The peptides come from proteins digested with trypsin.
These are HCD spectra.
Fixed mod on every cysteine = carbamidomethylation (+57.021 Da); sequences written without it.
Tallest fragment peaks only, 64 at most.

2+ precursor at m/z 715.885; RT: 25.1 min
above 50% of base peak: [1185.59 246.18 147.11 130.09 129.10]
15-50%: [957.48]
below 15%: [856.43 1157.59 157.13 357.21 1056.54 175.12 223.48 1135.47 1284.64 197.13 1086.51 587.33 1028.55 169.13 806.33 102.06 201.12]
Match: VPSFRPGDTVEVK
Certainty: 99%
Molecular formula: C64H103N17O20
Monoisotopic mass: 1429.7565 Da
Cleavages seen: 7 of 12
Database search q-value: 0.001
Measured neutral mass: 1429.755 Da
Peptide ends: one end was not made by the enzyme
Residues whose order the peaks leave open: V1-P2, S3-R5, P6-D8
Assignments: 102.06 imm E, 129.10 y1-H2O, 130.09 y1-NH3, 147.11 y1, 169.13 a2, 197.13 b2, 201.12 internal-TV, 246.18 y2, 357.21 y3-H2O, 587.33 b5, 856.43 b8, 957.48 b9, 1028.55 a10, 1056.54 b10, 1157.59 a11, 1185.59 b11, 1284.64 b12